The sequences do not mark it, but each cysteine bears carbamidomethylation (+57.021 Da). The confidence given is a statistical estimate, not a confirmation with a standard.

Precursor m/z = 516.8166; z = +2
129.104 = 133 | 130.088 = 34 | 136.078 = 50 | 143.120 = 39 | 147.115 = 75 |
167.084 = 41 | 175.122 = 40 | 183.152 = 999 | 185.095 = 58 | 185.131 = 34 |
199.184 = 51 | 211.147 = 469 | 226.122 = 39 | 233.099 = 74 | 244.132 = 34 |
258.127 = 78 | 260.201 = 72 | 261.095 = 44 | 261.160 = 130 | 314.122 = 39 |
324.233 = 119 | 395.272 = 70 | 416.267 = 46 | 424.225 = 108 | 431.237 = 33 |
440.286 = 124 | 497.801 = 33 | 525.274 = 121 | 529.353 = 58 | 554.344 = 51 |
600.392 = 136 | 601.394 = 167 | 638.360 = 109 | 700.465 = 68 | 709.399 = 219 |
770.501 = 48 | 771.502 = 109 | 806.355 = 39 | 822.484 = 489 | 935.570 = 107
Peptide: PILALTYNK
Probability correct: 99%
Modified residues: none
Precursor mass error: +16.6 ppm
Explained intensity: 69%
Bonds covered: 8 of 8
Protein match: Pyruvate kinase (pyk, A0A1D2LXA8)
Residues: 397-405
Organism: Brochothrix thermosphacta
Neutral mass: 1031.619 Da
Specificity: one end was not made by the enzyme
Order not fixed by the main ion series: none
Peaks accounted for:
ion	m/z
y1 +K	147.115
y2 +N	261.160
y3 +Y	424.225
y4 +T	525.274
y5 +L	638.360
y6 +A	709.399
y7 +L	822.484
y8 +I	935.570
b2 +PI	211.147
b3 +L	324.233
b4 +A	395.272
y1-H2O	129.104
y1-NH3	130.088
y2-NH3	244.132
a2	183.152
internal-LA	185.131
Imm-Y	136.078

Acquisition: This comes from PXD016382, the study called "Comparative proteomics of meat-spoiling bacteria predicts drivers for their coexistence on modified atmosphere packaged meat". Peptides were generated by digestion with trypsin. Fragmentation: HCD; instrument: Q Exactive HF-X.